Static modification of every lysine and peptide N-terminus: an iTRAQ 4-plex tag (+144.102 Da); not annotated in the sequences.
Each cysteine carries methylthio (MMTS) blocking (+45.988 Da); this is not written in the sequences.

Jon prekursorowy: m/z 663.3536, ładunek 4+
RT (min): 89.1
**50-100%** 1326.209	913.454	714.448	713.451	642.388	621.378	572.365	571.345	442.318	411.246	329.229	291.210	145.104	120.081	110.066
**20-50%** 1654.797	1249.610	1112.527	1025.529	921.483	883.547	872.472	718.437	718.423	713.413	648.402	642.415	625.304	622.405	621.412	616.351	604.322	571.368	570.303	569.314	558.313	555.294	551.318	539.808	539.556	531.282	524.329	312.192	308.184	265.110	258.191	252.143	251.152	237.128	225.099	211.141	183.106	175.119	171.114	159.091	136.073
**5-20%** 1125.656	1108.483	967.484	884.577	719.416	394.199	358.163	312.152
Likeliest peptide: IALEAALGLEYLHSGCTPPIVHR (confident, 99%)
PTMs: only the fixed ones | Molecular formula: C116[13C]3H192N31[15N]O32S2 | Theoretical neutral mass: 2649.3893 Da | Precursor error: -1.5 ppm | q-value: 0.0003 | Precursor neutral mass: 2649.385 Da
Peaks accounted for: y1 (175.119), b1 (258.191), b2 (329.229), y3 (411.246), b3 (442.318), y4 (524.329), b4 (571.368), y5 (621.378), y11++ (625.304), b5 (642.388), y6 (718.437), b8 (883.547), y10 (1112.527), b10 (1125.656), y11 (1249.610), y14 (1654.797)

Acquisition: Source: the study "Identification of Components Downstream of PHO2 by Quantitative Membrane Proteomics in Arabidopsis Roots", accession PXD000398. Organism(s): Arabidopsis thaliana. Sample conditions: material: root; fraction: SCX fraction 48. Digestion was done with trypsin. Acquisition instrument: TripleTOF 5600.